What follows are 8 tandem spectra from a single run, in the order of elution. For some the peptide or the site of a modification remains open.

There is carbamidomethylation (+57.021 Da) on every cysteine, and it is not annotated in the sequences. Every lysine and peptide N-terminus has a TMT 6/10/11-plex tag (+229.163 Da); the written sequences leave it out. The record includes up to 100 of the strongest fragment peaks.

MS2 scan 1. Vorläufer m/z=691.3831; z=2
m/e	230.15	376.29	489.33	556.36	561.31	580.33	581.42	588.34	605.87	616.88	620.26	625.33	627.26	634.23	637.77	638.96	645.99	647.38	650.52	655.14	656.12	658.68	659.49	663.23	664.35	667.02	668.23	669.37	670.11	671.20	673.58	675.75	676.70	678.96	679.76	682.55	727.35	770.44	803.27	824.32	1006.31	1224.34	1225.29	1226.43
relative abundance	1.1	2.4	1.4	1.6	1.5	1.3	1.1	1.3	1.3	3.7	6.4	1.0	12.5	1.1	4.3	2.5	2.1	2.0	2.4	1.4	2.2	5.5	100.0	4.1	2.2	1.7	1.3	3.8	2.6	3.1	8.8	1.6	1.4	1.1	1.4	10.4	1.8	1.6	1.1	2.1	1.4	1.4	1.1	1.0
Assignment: CQM[+15.9949]EVIK (confidence 90%)
Interpreted peaks:
376.29,y1
647.38,b3-H2O
682.55,parent-H2O^2

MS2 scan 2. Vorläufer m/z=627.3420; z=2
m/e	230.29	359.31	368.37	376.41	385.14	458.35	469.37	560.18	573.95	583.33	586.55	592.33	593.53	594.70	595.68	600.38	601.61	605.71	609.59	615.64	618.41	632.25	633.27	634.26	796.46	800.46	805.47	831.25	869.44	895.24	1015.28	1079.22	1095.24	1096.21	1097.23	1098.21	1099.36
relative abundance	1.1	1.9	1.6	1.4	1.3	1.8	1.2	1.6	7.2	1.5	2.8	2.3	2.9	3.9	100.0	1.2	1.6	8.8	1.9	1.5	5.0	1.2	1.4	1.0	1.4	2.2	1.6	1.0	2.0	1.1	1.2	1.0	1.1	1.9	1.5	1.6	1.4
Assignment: EVYM[+15.9949]TPLR (confidence 90%)
Interpreted peaks:
593.53,a3
618.41,parent-H2O^2

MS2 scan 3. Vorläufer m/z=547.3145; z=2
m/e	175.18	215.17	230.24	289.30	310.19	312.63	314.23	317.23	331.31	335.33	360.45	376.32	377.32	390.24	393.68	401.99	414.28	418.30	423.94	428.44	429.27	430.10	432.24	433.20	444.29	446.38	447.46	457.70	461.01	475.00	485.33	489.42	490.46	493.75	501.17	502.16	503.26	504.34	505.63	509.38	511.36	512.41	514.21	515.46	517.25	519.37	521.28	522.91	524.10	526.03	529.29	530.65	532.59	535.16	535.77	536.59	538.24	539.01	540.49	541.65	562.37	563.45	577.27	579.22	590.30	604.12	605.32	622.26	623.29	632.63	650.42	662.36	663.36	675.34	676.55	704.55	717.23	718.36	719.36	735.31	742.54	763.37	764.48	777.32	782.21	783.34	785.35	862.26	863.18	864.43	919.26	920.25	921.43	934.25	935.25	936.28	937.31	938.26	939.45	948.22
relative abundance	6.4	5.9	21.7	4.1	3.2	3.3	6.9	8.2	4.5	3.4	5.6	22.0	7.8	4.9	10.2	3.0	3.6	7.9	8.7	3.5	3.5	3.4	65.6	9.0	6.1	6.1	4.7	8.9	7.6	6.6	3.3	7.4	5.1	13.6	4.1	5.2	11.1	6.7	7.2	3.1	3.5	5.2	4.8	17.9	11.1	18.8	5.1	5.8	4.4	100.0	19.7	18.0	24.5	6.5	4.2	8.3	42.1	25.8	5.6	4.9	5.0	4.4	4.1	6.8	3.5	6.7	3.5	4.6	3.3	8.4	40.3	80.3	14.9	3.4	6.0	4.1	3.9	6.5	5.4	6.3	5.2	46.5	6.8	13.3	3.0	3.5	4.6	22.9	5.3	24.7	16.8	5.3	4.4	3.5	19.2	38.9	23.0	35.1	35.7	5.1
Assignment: SDFAIVGR (confidence 99%)
Interpreted peaks:
175.18,y1
317.23,b1
331.31,y3
414.28,b2-H2O
432.24,b2
433.20,b2 M+1
444.29,y4
515.46,y5
538.24,parent-H2O^2
579.22,b3
650.42,b4
662.36,y6
663.36,y6 M+1
763.37,b5
764.48,b5 M+1
777.32,y7
862.26,b6
863.18,b6 M+1
919.26,b7
920.25,b7 M+1

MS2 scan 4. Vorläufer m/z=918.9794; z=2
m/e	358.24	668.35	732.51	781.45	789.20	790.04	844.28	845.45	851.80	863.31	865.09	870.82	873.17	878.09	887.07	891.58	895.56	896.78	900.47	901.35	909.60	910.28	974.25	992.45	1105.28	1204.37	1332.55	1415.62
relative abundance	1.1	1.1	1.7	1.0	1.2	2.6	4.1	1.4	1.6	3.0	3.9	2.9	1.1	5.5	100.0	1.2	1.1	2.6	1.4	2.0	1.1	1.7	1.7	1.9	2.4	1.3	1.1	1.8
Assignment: QM[+15.9949]QVLETCVATVGR (confidence 90%)
Interpreted peaks:
863.31,y8
1105.28,y10

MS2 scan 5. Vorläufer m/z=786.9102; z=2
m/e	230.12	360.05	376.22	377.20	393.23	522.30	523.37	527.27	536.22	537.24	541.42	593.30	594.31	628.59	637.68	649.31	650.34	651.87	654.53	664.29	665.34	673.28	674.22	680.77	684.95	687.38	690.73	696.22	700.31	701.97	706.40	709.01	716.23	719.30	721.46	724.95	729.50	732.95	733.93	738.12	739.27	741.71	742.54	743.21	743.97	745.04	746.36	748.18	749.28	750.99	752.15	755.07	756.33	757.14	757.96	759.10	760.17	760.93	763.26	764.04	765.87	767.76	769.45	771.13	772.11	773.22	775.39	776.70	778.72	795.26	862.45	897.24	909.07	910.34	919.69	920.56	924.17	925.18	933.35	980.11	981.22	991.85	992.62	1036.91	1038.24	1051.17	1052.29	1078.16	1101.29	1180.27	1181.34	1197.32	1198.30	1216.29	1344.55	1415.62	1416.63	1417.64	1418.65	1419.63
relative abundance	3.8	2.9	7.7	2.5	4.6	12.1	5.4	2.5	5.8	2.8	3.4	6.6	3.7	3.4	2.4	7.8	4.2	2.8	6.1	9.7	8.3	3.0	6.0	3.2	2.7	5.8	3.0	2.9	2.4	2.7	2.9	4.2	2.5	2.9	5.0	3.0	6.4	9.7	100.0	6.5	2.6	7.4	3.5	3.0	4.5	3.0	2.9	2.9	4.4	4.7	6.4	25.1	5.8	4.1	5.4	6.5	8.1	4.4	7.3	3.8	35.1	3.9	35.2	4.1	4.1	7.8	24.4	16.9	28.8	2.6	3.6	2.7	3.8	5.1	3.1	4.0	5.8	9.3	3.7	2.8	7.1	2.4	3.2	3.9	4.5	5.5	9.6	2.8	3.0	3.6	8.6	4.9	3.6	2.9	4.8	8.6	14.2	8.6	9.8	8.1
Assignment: YEAAMELCK (confidence 90%)
Interpreted peaks:
376.22,y1
377.20,y1 M+1
393.23,b1
522.30,b2
523.37,b2 M+1
536.22,y2
537.24,y2 M+1
593.30,b3
649.31,y3
650.34,y3 M+1
664.29,b4
778.72,parent-NH3^2
795.26,b5

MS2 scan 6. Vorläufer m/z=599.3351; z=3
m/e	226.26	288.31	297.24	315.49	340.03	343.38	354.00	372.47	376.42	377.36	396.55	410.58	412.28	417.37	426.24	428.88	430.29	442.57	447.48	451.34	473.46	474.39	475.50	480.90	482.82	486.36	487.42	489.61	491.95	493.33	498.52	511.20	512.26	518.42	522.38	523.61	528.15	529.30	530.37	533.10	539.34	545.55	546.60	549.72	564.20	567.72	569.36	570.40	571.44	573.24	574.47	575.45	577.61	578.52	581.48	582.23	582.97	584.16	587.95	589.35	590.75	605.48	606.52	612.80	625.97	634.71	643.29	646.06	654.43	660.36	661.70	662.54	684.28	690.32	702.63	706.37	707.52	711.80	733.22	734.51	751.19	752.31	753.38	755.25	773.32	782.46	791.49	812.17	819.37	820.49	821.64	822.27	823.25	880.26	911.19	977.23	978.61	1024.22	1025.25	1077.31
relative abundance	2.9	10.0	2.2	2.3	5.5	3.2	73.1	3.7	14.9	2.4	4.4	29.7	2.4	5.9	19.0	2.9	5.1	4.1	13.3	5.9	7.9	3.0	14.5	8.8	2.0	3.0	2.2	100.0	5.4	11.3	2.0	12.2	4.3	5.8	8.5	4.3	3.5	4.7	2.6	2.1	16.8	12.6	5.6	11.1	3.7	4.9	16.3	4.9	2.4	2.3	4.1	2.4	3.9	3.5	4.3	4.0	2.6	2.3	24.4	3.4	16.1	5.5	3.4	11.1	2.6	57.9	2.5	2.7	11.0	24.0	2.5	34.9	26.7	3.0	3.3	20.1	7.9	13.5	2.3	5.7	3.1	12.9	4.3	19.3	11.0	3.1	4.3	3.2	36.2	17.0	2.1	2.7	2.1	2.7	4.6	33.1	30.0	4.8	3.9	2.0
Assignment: IPEHIPQYTAELR (confidence 99%)
Interpreted peaks:
354.00,b4^2
412.28,a2
489.61,y8^2
545.55,y9^2
569.36,b3
570.40,b3 M+1
589.35,y5
690.32,b10^2
706.37,b4
707.52,b4 M+1
752.31,y6
753.38,y6 M+1
755.25,b11^2
819.37,b5
820.49,b5 M+1

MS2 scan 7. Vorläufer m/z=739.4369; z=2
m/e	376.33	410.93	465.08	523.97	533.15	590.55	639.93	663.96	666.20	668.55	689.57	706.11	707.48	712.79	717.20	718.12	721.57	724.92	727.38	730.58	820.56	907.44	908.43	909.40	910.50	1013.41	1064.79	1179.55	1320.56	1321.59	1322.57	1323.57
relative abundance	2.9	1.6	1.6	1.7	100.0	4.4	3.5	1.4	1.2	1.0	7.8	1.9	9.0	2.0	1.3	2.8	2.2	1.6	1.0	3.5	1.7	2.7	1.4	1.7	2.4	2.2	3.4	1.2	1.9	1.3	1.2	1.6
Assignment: ILSAEFDPK (confidence 60%); none of these (confidence 40%)
Interpreted peaks:
376.33,y1
730.58,parent-H2O^2

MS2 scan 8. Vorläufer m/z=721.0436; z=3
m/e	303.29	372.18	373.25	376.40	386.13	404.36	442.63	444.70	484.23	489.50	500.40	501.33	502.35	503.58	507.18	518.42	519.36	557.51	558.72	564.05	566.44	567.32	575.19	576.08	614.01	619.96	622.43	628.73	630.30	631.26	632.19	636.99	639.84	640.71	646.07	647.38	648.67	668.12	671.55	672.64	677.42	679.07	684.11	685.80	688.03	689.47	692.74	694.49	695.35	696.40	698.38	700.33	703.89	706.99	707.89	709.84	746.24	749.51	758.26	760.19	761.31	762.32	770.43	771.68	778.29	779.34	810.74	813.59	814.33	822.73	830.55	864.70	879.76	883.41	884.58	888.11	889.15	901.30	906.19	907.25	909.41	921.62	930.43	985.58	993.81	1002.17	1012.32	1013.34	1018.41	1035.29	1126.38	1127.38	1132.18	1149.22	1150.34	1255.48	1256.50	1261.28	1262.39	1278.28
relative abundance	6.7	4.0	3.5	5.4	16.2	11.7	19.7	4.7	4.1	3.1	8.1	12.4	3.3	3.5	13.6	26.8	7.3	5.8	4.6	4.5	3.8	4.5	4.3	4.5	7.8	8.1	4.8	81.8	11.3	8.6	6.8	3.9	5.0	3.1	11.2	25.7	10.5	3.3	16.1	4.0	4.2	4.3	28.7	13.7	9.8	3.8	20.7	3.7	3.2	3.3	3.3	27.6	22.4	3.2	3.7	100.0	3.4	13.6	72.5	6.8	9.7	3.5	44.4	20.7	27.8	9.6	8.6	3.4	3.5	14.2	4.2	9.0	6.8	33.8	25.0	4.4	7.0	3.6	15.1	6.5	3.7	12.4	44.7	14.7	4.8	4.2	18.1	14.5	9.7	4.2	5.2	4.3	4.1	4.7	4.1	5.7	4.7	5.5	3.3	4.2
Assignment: LTLNVIENEQMENTQR (confidence 99%)
Interpreted peaks:
386.13,y3-H2O
404.36,y3
518.42,y8^2 or y4
575.19,y9^2
628.73,b9^2
630.30,y5-NH3
639.84,y10^2
647.38,y5
671.55,b4
672.64,b4 M+1
692.74,b10^2
696.40,y11^2
758.26,b11^2
761.31,y6-NH3
762.32,y6-NH3 M+1
770.43,b5
778.29,y6
779.34,y6 M+1
822.73,b12^2
883.41,b6
906.19,y7
907.25,y7 M+1
930.43,b14^2
1018.41,y8-NH3
1035.29,y8

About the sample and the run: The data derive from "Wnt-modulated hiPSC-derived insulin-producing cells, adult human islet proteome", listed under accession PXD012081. Material from Homo sapiens was analysed. Cells and islets lysed, FASP digestion, TMT 11-plex labelling, offline basic pH reversed-phase fractionation into 12 fractions; nanoLC (Accucore C18, 2.5 h gradient) on Orbitrap Fusion with multi-notch SPS-MS3 quantification. Recorded for this sample: run type: fraction series; material: hiPSC-derived pancreatic endocrine cells and adult pancreatic islets (mixed in TMT pool); extract: basic pH reversed-phase peptide fraction. Proteolytic enzyme: trypsin. MS/MS on Orbitrap Fusion, fragmentation by CID. Fragment masses are of low resolution, good to about 0.5 m/z.